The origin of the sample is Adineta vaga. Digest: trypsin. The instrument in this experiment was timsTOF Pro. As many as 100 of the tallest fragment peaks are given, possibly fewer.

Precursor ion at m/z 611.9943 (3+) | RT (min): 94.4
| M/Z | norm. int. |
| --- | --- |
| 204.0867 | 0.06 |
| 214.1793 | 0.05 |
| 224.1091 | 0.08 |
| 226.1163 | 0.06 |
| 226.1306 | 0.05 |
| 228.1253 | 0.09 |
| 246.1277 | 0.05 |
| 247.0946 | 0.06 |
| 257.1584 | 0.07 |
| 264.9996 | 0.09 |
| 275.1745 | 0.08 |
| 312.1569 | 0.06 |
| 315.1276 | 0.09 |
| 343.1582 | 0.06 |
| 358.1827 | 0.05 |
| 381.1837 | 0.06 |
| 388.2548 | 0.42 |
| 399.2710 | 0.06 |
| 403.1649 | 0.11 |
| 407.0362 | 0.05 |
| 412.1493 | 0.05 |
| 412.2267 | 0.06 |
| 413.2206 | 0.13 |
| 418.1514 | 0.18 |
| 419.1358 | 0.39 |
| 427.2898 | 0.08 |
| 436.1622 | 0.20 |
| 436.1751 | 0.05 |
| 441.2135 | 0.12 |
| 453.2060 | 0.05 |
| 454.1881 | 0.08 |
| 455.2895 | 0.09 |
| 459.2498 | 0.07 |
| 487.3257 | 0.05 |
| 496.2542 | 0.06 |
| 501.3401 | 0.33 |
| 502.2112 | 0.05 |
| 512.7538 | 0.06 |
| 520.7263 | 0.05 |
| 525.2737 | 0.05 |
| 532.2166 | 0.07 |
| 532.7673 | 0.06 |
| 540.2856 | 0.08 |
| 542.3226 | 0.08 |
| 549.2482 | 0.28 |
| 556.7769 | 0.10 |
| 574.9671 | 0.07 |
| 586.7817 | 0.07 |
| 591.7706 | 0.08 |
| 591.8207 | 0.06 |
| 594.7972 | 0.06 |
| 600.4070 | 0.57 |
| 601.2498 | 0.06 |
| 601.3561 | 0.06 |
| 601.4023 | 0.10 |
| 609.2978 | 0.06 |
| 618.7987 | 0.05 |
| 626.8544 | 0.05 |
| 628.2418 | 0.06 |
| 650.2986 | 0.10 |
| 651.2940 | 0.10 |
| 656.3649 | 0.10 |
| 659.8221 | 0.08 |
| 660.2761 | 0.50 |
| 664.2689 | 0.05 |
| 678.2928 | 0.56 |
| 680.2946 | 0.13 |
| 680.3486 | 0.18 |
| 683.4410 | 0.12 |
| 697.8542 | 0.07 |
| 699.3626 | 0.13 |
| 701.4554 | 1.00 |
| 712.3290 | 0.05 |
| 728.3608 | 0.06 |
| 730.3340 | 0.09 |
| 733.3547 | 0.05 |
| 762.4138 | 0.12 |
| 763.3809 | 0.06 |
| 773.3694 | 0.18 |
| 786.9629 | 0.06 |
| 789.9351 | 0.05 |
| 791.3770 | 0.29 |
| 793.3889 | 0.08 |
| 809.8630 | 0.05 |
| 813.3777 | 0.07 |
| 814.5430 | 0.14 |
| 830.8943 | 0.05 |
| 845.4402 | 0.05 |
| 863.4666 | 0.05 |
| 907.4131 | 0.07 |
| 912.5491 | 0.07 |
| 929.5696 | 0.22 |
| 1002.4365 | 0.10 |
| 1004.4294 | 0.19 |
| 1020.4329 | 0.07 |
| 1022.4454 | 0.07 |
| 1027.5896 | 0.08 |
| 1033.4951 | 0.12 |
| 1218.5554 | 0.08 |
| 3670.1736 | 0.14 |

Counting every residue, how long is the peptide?
15 residues in total.

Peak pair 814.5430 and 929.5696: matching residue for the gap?
They sit 115.0266 apart, and that matches aspartate (D) (residue mass 115.0269).

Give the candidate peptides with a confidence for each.
QFC(+57.02)LELNDLTVLLQK, 0.90

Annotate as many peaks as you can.
275.1745	y2+
388.2548	y3+
501.3401	y4+
600.4070	y5+
701.4554	y6+
814.5430	y7+
929.5696	y8+
436.1622	b3+
549.2482	b4+
678.2928	b5+
791.3770	b6+
1020.4329	b8+
257.1584	y2-H2O+
683.4410	y6-H2O+
912.5491	y8-NH3+
418.1514	b3-H2O+
419.1358	b3-NH3+
532.2166	b4-NH3+
660.2761	b5-H2O+
773.3694	b6-H2O+
1002.4365	b8-H2O+
650.2986	a5+
763.3809	a6+
403.1649	internal C(+57.02)LE
427.2898	internal LTVL

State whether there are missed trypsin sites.
No.